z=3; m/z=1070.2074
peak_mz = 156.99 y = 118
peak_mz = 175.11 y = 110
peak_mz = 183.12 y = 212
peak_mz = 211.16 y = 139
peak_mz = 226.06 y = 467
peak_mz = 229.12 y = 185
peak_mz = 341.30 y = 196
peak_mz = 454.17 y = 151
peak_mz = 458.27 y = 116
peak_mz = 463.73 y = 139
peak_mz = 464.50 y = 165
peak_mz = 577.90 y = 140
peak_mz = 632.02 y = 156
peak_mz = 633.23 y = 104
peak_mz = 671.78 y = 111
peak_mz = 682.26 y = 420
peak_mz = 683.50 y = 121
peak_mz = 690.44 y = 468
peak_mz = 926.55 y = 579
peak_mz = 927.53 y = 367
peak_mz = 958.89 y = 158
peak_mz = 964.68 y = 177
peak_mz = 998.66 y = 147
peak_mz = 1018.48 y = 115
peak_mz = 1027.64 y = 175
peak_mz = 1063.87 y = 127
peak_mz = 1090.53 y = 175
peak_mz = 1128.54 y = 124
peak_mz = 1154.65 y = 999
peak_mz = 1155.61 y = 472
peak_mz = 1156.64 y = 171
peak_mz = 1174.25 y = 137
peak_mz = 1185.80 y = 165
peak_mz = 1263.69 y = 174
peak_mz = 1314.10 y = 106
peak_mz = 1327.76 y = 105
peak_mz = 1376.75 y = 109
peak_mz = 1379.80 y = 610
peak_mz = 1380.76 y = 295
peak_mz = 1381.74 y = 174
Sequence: TDTKENSGSLETINEPIPQPMPFPPSIIR [90%]
Elemental formula: C141H226N36O47S | Calculated mass: 3207.6122 Da | Bonds covered: 7 of 28 | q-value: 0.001 | Taxon: Mus musculus | Neutral mass: 3207.600 Da
What each peak is: y1+ 175.11; y8++ 463.73; y10++ 577.90; y6+ 682.26; y12++ 690.44; y8+ 926.55; y8+ M+1 927.53; y17-H2O++ or y26+++ 964.68; y10+ 1154.65; y10+ M+1 1155.61; b12+ 1263.69; b13+ 1376.75; y12+ 1379.80; y12+ M+1 1380.76

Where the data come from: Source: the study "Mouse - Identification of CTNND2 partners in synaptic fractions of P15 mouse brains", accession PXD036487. Source species: Mus musculus. The sample: strain: Swiss; material: brain synaptic membrane fraction; time: postnatal day 15. The digestion used trypsin. The spectra come from Orbitrap Fusion, and fragmentation was by HCD. Fragment masses are of low resolution, good to about 0.5 m/z.